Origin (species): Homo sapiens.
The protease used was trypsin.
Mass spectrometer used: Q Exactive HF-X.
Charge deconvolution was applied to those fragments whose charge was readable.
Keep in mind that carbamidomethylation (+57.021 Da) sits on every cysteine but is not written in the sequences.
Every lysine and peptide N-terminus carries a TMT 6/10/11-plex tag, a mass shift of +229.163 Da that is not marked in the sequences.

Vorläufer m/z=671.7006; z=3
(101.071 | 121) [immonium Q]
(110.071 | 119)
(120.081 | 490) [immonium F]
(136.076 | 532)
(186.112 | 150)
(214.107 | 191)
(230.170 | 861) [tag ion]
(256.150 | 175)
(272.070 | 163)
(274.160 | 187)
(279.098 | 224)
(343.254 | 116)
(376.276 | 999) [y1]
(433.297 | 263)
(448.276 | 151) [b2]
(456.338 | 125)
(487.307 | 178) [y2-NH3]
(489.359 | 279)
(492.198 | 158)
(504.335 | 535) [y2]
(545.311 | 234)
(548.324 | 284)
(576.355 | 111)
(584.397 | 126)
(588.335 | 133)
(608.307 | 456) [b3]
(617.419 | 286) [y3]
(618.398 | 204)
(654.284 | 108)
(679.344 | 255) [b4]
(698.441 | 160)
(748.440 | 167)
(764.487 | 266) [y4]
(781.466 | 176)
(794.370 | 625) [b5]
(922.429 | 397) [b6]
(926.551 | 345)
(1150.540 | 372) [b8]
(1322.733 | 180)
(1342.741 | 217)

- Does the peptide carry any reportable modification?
  No, none to report.

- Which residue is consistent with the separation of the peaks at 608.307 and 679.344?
  A gap of 71.037 fits alanine (A), residue mass 71.037.

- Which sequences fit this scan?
  AFCADQLDVFLQK (99%)

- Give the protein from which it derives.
  RNA-binding protein 27 (RBM27, Q9P2N5), residues 47 to 59.

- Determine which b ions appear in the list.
  b2, b3, b4, b5, b6 and b8.

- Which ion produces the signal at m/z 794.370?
  The signal at m/z 794.370 is annotated b5: the first 5 residues (AFCAD), charge 1+.